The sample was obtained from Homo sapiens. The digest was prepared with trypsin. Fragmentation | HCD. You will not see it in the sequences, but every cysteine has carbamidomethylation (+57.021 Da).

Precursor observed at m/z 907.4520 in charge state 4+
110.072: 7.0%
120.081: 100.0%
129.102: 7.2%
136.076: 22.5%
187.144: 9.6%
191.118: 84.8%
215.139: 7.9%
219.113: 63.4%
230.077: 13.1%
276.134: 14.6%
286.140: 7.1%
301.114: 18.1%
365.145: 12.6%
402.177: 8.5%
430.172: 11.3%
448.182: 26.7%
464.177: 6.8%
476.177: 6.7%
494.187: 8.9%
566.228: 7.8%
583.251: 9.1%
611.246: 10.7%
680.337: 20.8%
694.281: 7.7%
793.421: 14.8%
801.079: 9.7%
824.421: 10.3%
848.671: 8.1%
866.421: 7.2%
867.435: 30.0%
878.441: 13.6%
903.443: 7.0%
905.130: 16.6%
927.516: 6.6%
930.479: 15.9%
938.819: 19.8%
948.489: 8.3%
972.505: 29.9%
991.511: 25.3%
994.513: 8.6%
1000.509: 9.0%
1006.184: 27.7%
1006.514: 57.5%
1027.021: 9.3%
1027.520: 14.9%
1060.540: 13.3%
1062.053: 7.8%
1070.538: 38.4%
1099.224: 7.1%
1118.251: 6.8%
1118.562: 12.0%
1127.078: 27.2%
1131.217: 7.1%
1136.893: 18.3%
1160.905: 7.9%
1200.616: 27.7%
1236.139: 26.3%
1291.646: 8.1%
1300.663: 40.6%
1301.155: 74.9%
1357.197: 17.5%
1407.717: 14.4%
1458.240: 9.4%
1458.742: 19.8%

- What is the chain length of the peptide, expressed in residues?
  Length: 35 residues.

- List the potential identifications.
  FAGGDYTTTIEAFISASGRAIQGGTSHHLGQNFSK
Confidence: high, 90%

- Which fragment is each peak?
  y6 = 680.337, y7 = 793.421, y8 = 930.479, y19(2+) = 991.511, y20(2+) = 1027.021, y21(2+) = 1070.538, y22(2+) = 1127.078, y23(2+) = 1200.616, y24(2+) = 1236.139, y24(3+) = 824.421, y25(2+) = 1300.663, y25(3+) = 867.435, y26(2+) = 1357.197, y26(3+) = 905.130, y27(2+) = 1407.717, y27(3+) = 938.819, y28(2+) = 1458.240, y28(3+) = 972.505, y29(3+) = 1006.184, y30(3+) = 1060.540, y33(3+) = 1136.893, b2 = 219.113, b3 = 276.134, b5 = 448.182, b6 = 611.246, b34(3+) = 1160.905, y1-18 = 129.102, y22-17(2+) = 1118.562, y25-18(2+) = 1291.646, b5-18 = 430.172, b7-18 = 694.281, a2 = 191.118, a6 = 583.251, int(TI-28) = 187.144, int(TI) = 215.139, int(GGD) = 230.077, int(AGGD) = 301.114, Imm-H = 110.072, Imm-F = 120.081, Imm-Y = 136.076, y29(3+) isotope = 1006.514, y20(2+) isotope = 1027.520, y25(2+) isotope = 1301.155, y28(2+) isotope = 1458.742

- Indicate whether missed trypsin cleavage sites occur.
  Yes: after R19 (1 in all).

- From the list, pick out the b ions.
  b2, b3, b5, b6 and b34.

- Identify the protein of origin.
  Bifunctional glutamate/proline--tRNA ligase (EPRS1, P07814), residues 1216 to 1250.

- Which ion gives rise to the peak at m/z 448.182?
  You are looking at b5 at m/z 448.182, which corresponds to the first 5 residues (FAGGD), charge 1+.